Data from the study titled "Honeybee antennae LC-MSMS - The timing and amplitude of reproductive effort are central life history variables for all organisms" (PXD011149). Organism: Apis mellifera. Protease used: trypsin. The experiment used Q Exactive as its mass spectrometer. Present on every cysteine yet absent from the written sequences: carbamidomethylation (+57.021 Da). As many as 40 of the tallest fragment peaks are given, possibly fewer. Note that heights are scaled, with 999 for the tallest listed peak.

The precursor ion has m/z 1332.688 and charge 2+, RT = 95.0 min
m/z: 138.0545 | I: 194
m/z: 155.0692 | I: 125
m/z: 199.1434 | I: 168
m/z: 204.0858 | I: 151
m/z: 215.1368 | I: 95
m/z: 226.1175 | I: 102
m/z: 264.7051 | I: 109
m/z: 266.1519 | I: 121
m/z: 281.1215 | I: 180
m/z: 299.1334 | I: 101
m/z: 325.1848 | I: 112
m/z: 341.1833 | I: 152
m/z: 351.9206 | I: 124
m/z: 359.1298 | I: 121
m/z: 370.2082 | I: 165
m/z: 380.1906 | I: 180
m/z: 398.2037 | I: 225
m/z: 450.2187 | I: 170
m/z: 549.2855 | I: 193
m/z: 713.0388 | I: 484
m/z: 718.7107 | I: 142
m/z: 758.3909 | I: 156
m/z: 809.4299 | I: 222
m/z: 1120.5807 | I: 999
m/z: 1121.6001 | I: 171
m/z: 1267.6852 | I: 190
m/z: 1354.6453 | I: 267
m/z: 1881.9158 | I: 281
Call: VVVSGPGVSPVCTASFPVDFIVDTSK (prob. 60%)
Fragment matches:
1120.5807 y10
809.4299 y7
549.2855 y5
450.2187 y4
199.1434 b2
341.1833 int VSGP
299.1334 int SGPG